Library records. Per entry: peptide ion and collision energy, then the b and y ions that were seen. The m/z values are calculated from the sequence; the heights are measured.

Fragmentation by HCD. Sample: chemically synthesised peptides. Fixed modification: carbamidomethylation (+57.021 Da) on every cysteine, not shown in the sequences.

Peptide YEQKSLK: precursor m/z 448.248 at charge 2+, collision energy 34
147.113	66	y1
260.197	17	y2
293.113	37	b2
347.229	58	y3
366.716	7	y6 2+
421.172	9	b3
475.324	37	y4
549.267	3	b4
603.382	84	y5
636.299	12	b5
732.425	100	y6
749.383	3	b6

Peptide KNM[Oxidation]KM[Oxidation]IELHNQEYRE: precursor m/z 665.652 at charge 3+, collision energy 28
148.060	13	y1
243.145	6	b2
304.162	4	y2
390.181	8	b3
419.688	3	y6 2+
454.222	9	b7 2+
467.225	49	y3
488.218	67	y7 2+
510.764	9	b8 2+
518.276	6	b4
544.760	100	y8 2+
579.294	45	b9 2+
596.267	26	y4
609.281	10	y9 2+
636.315	30	b10 2+
700.345	6	b11 2+
724.326	38	y5
739.341	16	y11 2+
764.866	22	b12 2+
803.388	19	y12 2+
838.369	79	y6
876.906	12	y13 2+
907.438	20	b7
933.927	30	y14 2+
975.428	24	y7
1020.522	9	b8
1088.512	10	y8
1217.555	3	y9

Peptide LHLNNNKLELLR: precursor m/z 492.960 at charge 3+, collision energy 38
175.119	41	y1
251.150	100	b2
288.203	11	y2
364.234	16	b3
386.258	3	y6 2+
401.287	38	y3
417.733	4	b7 2+
443.279	2	y7 2+
474.275	1	b8 2+
478.277	4	b4
500.301	4	y8 2+
530.330	96	y4
557.322	7	y9 2+
592.320	5	b5
613.864	7	y10 2+
643.414	98	y5
682.394	3	y11 2+
706.363	3	b6
771.509	15	y6
885.552	8	y7
999.595	7	y8
1113.637	7	y9
1226.722	2	y10

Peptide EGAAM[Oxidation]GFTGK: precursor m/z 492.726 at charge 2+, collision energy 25
147.113	4	y1
187.071	8	b2
204.134	29	y2
258.108	6	b3
305.182	33	y3
328.657	9	y6 2+
329.146	3	b4
364.176	27	y7 2+
399.694	17	y8 2+
428.205	6	y9 2+
476.181	2	b5
509.272	100	y5
656.307	51	y6
727.344	25	y7
798.381	8	y8
855.403	4	y9

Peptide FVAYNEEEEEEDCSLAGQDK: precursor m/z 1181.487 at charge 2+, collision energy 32
147.113	9	y1
247.144	95	b2
262.140	29	y2
318.181	78	b3
390.198	8	y3
447.220	100	y4
481.245	8	b4
518.257	96	y5
595.287	5	b5
631.341	34	y6
718.373	31	y7
724.330	9	b6
853.373	4	b7
878.404	53	y8
993.431	50	y9
1111.458	5	b9
1122.473	51	y10
1251.516	51	y11
1380.558	50	y12
1509.601	43	y13
1638.644	34	y14
1767.686	21	y15
1881.729	23	y16